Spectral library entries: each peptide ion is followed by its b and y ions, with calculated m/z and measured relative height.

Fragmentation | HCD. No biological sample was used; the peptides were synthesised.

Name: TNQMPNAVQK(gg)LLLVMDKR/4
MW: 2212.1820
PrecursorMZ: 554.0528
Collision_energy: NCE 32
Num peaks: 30
175.119 20 y1
216.098 41 b2
275.144 6 y4²⁺
303.214 90 y2
324.679 11 y5²⁺
344.156 36 b3
381.221 11 y6²⁺
418.241 21 y3
437.763 8 y7²⁺
475.197 15 b4
486.294 5 y11³⁺
494.305 12 y8²⁺
549.281 72 y4
580.338 100 y14³⁺
615.374 19 y9²⁺
624.018 14 y15³⁺
648.350 86 y5
679.403 30 y10²⁺
686.293 8 b6
728.937 23 y11²⁺
757.330 16 b7
761.434 92 y6
764.456 26 y12²⁺
821.477 19 y13²⁺
870.003 93 y14²⁺
874.518 54 y7
935.524 15 y15²⁺
987.602 23 y8
1229.740 9 y9
1357.798 7 y10

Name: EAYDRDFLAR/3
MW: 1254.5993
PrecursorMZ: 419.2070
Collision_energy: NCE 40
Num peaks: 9
175.119 100 y1
246.156 69 y2
359.240 46 y3
389.222 55 y6²⁺
446.735 51 y7²⁺
506.309 40 y4
528.267 33 y8²⁺
563.786 6 y9²⁺
621.336 29 y5

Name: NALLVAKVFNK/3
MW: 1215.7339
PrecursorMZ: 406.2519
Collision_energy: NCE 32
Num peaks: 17
147.113 38 y1
186.087 26 b2
254.150 12 y4²⁺
261.156 42 y2
299.171 12 b3
318.197 18 y5²⁺
353.716 50 y6²⁺
403.250 70 y7²⁺
408.224 76 y3
459.792 66 y8²⁺
507.293 70 y4
516.334 8 y9²⁺
551.853 3 y10²⁺
635.388 31 y5
706.425 100 y6
805.493 44 y7
918.577 10 y8

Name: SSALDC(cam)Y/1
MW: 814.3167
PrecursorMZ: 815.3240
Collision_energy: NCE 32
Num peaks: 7
175.071 8 b2
182.081 8 y1
246.108 75 b3
342.112 100 y2
359.193 17 b4
457.139 17 y3
474.219 28 b5

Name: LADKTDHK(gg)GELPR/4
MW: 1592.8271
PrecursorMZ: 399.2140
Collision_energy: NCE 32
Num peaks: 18
136.589 3 y2²⁺
175.119 20 y1
185.128 12 b2
272.172 47 y2
300.155 3 b3
385.256 26 y3
407.233 6 y6²⁺
432.234 7 y10³⁺
470.576 9 y11³⁺
475.762 19 y7²⁺
494.255 12 y12³⁺
514.298 16 y4
533.275 9 y8²⁺
571.320 100 y5
583.799 29 y9²⁺
647.847 18 y10²⁺
705.360 8 y11²⁺
813.458 15 y6

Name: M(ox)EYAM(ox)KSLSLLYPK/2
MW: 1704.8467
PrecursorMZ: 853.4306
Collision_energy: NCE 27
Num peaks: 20
147.113 8 y1
244.166 100 y2
277.085 8 b2
407.229 28 y3
440.149 11 b3
511.186 9 b4
520.313 6 y4
633.397 4 y5
650.320 6 b11²⁺
658.221 4 b5
715.392 15 y12²⁺
720.429 8 y6
779.913 4 y13²⁺
833.513 6 y7
920.545 13 y8
1048.640 9 y9
1195.676 6 y10
1266.713 6 y11
1299.632 9 b11
1462.696 19 b12

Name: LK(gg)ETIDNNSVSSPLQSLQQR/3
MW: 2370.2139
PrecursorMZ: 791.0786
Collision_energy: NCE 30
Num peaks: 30
175.119 9 y1
243.140 3 b3²⁺
303.178 9 y2
356.229 10 b2
431.236 18 y3
436.751 2 y7²⁺
464.740 3 b7²⁺
485.272 55 b3
521.762 12 b8²⁺
528.793 10 y9²⁺
544.320 12 y4
565.278 23 b9²⁺
572.309 1 y10²⁺
586.320 8 b4
631.352 43 y5
658.328 2 b11²⁺
699.404 19 b5
759.411 45 y6
814.430 11 b6
872.495 17 y7
928.473 10 b7
969.548 100 y8
1042.516 6 b8
1056.580 34 y9
1129.548 11 b9
1143.612 95 y10
1228.617 4 b10
1242.680 12 y11
1329.712 4 y12
1402.681 3 b12

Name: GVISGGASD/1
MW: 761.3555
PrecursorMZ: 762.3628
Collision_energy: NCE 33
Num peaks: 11
157.097 34 b2
221.077 100 y2
270.181 56 b3
292.114 15 y3
349.135 13 y4
357.213 24 b4
406.157 29 y5
471.256 15 b6
493.189 58 y6
542.293 23 b7
606.273 21 y7